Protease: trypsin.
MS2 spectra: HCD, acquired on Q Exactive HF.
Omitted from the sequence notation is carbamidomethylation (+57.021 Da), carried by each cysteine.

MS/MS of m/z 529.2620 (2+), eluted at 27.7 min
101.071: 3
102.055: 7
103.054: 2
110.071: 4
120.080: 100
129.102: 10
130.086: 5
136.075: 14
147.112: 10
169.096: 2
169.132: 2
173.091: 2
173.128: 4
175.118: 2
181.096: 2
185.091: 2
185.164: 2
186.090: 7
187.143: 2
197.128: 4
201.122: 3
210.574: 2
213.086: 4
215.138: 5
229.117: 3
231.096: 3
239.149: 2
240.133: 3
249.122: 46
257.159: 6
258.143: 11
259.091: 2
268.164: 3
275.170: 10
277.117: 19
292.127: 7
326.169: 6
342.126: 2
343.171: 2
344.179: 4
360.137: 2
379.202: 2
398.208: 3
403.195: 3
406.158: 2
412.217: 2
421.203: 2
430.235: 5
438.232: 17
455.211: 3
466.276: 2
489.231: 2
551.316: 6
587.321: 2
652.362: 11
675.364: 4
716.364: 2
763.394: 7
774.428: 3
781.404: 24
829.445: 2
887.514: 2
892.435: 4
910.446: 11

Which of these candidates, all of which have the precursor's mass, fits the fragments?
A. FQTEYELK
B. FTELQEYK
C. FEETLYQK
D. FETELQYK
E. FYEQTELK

The answer is C. Series b and y, matched ions: 2 for A, 3 for B, 9 for C, 6 for D and 2 for E.

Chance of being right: 99%
Labelled peaks: 101.071 immonium Q; 102.055 immonium E; 120.080 immonium F; 129.102 y1-H2O; 130.086 y1-NH3; 136.075 immonium Y; 147.112 y1; 187.143 int. TL-CO; 197.128 int. TL-H2O; 213.086 int. ET-H2O; 215.138 int. TL; 231.096 int. ET; 249.122 a2; 257.159 y2-H2O; 258.143 y2-NH3; 259.091 int. EE; 275.170 y2; 277.117 b2; 292.127 int. YQ; 326.169 int. ETL-H2O; 342.126 int. EET-H2O; 344.179 int. ETL; 360.137 int. EET; 406.158 b3; 421.203 y3-NH3; 438.232 y3; 551.316 y4; 652.362 y5; 763.394 y6-H2O; 781.404 y6; 892.435 y7-H2O; 910.446 y7